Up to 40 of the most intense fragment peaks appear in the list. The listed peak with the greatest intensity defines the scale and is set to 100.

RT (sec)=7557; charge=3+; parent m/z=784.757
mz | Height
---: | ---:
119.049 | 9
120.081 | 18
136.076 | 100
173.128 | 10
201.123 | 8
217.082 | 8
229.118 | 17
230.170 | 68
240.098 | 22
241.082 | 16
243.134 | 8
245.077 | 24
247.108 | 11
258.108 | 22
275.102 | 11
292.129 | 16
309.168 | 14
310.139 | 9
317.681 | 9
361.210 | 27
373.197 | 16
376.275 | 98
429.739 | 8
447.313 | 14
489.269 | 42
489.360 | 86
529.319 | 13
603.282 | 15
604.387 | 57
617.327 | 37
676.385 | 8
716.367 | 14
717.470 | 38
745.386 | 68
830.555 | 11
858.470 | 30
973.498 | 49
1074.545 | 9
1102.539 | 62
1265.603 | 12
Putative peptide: [+229.1629]-MQQQLDEYQELLDIK[+229.1629]
Estimated confidence: 99%
Modified residues: a TMT 6/10/11-plex tag on the N-terminus and a TMT 6/10/11-plex tag on K15 | Elemental formula: C98[13C]8H172N22[15N]2O33S | Theoretical neutral mass: 2351.2448 Da | Organism: Homo sapiens | Measured neutral mass: 2351.249 Da
Fragment ions: 376.275 (y1 +K[+229.1629]), 489.360 (y2 +I), 604.387 (y3 +D), 717.470 (y4 +L), 830.555 (y5 +L), 361.210 (b1 +[+229.1629]-M), 489.269 (b2 +Q), 617.327 (b3 +Q), 745.386 (b4 +Q), 858.470 (b5 +L), 973.498 (b6 +D), 1102.539 (b7 +E), 1265.603 (b8 +Y), 1074.545 (a7), 201.123 (int(LD-CO)), 217.082 (int(DE-CO)), 229.118 (int(LD)), 240.098 (int(QE-H2O)), 243.134 (int(EL)), 245.077 (int(DE)), 258.108 (int(QE)), 292.129 (int(YQ)), 136.076 (Imm-Y), 230.170 (tag ion)

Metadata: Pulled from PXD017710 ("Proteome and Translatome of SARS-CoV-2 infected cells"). Sample source (organism): Homo sapiens. The peptides come from proteins digested with trypsin. Setup: Q Exactive HF, HCD.